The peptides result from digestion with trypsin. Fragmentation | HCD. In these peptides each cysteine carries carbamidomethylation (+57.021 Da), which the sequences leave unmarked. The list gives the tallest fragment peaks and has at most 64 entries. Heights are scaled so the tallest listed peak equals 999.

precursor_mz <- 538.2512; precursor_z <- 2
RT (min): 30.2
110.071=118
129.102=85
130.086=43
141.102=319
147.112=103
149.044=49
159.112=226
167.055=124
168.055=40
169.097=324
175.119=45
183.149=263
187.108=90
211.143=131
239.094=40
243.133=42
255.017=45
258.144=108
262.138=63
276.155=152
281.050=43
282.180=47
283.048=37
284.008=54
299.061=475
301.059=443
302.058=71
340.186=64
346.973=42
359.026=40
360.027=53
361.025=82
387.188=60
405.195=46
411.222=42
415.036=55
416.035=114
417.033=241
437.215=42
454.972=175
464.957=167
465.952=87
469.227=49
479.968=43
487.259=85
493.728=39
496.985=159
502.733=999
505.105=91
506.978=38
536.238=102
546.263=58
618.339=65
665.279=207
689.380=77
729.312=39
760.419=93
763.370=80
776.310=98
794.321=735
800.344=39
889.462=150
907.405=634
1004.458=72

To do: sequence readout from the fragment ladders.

From precursor m/z 538.2512 and charge 2+, the neutral mass comes to 1074.488 Da.

y series, reading in from the C-terminus, initial value water plus a proton (19.018):
y1 147.112: +128.094 = K
y2 276.155: +129.043 = E
y3 405.195: +129.040 = E
y4 536.238: +131.043 = M
y5 665.279: +129.041 = E
y6 794.321: +129.042 = E
y7 907.405: +113.084 = L/I
y8 1004.458: +97.053 = P
Final y -> MH+: 71.04 = A

The b series goes from the N-terminus, and its starting value is a proton (1.007):
b2 169.097: +168.090 = a gap consistent with A + P
b3 282.180: +113.083 = L/I
b4 411.222: +129.042 = E
b 800.344: +389.122 = an open gap
Last b -> MH+ - H2O (whole peptide): 257.14 = a gap consistent with E + K, or R + T

The peptide APIEEMEEK is the match, with a theoretical mass of 1074.490 Da. The steps do not tell L from I, so the letters chosen there are not shown by the ladders.

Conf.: 99%
Explained peaks:
* 502.733 = y8^2
* 794.321 = y6
* 907.405 = y7
* 169.097 = b2
* 141.102 = a2
* 183.149 = int PI-CO
* 665.279 = y5
* 276.155 = y2
* 211.143 = int PI
* 258.144 = y2-H2O
* 147.112 = y1
* 536.238 = y4
* 776.310 = y6-H2O
* 129.102 = y1-H2O
* 1004.458 = y8
* 340.186 = int PIE
* 387.188 = y3-H2O
* 469.227 = int PIEE
* 282.180 = b3
* 405.195 = y3
* 130.086 = y1-NH3
* 243.133 = int IE
* 411.222 = b4
* 729.312 = int PIEEME
* 493.728 = y8-H2O^2
* 800.344 = b7